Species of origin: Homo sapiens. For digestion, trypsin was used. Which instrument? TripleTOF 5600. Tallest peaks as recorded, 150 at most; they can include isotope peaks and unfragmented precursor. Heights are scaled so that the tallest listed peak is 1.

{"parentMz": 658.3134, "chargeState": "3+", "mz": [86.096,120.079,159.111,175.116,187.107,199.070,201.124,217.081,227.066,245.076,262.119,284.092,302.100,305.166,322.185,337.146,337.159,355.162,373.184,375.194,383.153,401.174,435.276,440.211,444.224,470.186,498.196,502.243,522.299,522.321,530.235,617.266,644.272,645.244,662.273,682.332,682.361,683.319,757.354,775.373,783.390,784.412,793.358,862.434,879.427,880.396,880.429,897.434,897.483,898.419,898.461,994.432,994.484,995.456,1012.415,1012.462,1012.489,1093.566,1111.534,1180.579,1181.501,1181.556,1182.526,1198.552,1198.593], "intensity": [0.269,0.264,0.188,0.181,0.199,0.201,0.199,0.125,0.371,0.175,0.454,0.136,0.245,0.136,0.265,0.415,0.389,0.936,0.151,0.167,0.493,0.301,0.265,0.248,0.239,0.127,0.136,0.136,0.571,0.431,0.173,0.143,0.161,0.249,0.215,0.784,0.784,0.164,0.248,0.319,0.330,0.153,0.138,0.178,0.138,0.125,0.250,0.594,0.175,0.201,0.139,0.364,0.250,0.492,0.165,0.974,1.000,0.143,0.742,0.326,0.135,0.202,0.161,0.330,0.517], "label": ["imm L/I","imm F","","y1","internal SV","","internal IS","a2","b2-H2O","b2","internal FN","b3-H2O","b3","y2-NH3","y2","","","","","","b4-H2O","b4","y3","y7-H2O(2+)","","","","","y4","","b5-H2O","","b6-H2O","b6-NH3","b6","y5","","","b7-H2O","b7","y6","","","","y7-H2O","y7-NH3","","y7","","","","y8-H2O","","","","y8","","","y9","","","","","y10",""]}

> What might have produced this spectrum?
EDGVFNISVDNTC[Carbamidomethyl]SLFR
Posterior probability: 99%

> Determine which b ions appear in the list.
b2, b3, b4, b6 and b7.

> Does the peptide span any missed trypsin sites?
It has none.

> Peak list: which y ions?
y1, y2, y3, y4, y5, y6, y7, y8, y9 and y10.